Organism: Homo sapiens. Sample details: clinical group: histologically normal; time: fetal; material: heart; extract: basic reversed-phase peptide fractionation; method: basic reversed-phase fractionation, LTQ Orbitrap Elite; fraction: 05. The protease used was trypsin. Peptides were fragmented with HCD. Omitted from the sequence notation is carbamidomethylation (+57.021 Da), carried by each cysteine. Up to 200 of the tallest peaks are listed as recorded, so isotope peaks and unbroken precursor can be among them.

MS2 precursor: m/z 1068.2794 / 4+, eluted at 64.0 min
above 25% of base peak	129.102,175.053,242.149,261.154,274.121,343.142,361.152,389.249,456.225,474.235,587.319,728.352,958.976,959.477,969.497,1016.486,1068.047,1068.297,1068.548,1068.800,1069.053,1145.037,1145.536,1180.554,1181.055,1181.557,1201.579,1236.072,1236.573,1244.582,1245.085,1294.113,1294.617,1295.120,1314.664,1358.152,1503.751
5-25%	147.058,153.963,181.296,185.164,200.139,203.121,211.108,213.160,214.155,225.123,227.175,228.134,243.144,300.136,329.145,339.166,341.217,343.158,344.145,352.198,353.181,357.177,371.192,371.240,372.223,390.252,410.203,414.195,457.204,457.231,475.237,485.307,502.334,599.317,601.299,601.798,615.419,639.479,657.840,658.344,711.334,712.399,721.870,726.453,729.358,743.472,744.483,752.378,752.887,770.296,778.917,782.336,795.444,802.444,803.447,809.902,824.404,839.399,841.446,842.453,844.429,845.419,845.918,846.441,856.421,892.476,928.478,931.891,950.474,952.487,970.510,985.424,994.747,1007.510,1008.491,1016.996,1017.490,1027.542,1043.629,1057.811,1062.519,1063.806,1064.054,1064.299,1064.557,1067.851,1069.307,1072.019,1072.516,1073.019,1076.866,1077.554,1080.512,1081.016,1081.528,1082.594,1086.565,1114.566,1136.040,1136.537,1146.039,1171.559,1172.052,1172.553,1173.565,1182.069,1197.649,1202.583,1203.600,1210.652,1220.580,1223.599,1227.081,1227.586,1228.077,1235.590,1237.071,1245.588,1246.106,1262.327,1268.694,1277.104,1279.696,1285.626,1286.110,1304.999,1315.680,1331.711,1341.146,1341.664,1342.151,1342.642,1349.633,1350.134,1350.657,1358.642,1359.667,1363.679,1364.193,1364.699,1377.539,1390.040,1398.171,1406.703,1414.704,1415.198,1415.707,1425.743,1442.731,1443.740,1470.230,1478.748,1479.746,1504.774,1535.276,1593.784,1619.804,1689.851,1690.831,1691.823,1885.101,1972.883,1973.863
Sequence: [Carbamyl]-MVSLLQEKNDLQLQVQAEQDNLADAEERCDQLIKNK, probability 0.99
Modified residues: carbamylation on the N-terminus
Monoisotopic mass: 4269.1005 Da
Precursor error: -2.8 ppm
Intensity explained: 62%
From protein: Myosin-7 (MYH7, P12883)
Taxon: Homo sapiens
Residues whose order the peaks leave open: Q6-E7, K8-N9, N21-L22, A25-D30, N35-K36
Assignments: 129.10 (y1-18), 147.06 (a1), 175.05 (b1), 200.14 (internal-QV-28), 214.16 (internal-LQ-28), 227.18 (internal-LL), 228.13 (internal-QV), 242.15 (internal-LQ), 243.14 (y2-18), 261.15 (y2), 274.12 (b2), 329.15 (internal-QAE), 341.22 (internal-LQV), 343.14 (b3-18), 343.16 (internal-NDL), 344.15 (b3-18 13C), 353.18 (internal-LQE-18), 357.18 (internal-DLQ), 361.15 (b3), 371.19 (internal-LQE), 371.24 (y3-18), 372.22 (y3-17), 389.25 (y3), 390.25 (y3 13C), 414.20 (internal-DNLA), 456.23 (b4-18), 457.20 (internal-QAEQ), 457.23 (b4-18 13C), 474.24 (b4), 475.24 (b4 13C), 485.31 (y4-17), 502.33 (y4), 587.32 (b5), 601.30 (b10^2), 601.80 (b10^2 13C), 615.42 (y5), 657.84 (b11^2), 658.34 (b11^2 13C), 721.87 (b12^2), 726.45 (y6-17), 743.47 (y6), 752.38 (y12^2), 809.90 (y13^2), 844.43 (b7), 845.42 (y14^2), 845.92 (y14^2 13C), 950.47 (y16-17^2), 958.98 (y16^2), 959.48 (y16^2 13C), 1016.49 (y17^2), 1017.00 (y17^2 13C), 1017.49 (y17^2 13C2), 1072.02 (y18-17^2), 1072.52 (y18-17^2 13C), 1073.02 (y18-17^2 13C2), 1080.51 (y18^2), 1081.02 (y18^2 13C), 1086.57 (b9), 1136.04 (y19-18^2), 1136.54 (y19-17^2), 1145.04 (y19^2), 1145.54 (y19^2 13C), 1146.04 (y19^2 13C2), 1171.56 (y20-18^2), 1172.05 (y20-18^2 13C), 1172.55 (y20-18^2 13C2), 1180.55 (y20^2), 1181.06 (y20^2 13C), 1181.56 (y20^2 13C2), 1182.07 (y20^2 13C3), 1201.58 (b10), 1202.58 (b10 13C), 1235.59 (y21-18^2), 1236.07 (y21-17^2), 1236.57 (y21-17^2 13C), 1237.07 (y21-17^2 13C2), 1244.58 (y21^2), 1245.09 (y21^2 13C), 1245.59 (y21^2 13C2), 1285.63 (y22-17^2), 1294.11 (y22^2), 1294.62 (y22^2 13C), 1295.12 (y22^2 13C2), 1314.66 (b11), 1349.63 (y23-17^2), 1350.13 (y23-17^2 13C), 1358.15 (y23^2), 1358.64 (y23^2 13C), 1414.70 (y24^2), 1415.20 (y24^2 13C), 1415.71 (y24^2 13C2), 1442.73 (b12), 1443.74 (b12 13C), 1470.23 (y25-17^2), 1503.75 (y12), 1535.28 (y26^2)